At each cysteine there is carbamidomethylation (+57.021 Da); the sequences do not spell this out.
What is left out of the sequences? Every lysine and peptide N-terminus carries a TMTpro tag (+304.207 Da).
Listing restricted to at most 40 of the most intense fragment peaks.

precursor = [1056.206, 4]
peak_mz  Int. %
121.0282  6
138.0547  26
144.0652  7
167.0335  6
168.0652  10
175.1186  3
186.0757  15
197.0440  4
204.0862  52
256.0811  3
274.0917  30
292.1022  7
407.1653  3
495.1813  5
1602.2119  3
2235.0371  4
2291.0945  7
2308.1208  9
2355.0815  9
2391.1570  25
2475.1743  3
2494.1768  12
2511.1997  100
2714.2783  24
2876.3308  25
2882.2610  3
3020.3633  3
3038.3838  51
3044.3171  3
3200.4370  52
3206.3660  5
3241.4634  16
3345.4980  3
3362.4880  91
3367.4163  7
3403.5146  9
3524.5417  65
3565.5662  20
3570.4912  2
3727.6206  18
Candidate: no peptide assigned

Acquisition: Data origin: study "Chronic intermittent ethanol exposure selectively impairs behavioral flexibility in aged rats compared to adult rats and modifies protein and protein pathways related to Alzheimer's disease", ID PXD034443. Material from Rattus norvegicus was analysed. Sample conditions: material: hippocampus; time: young adult (8 weeks old at start); tmt mix: ethanol gavage and water gavage rats; fraction: 24. Protease for the digest: trypsin. These spectra were measured on Q Exactive HF.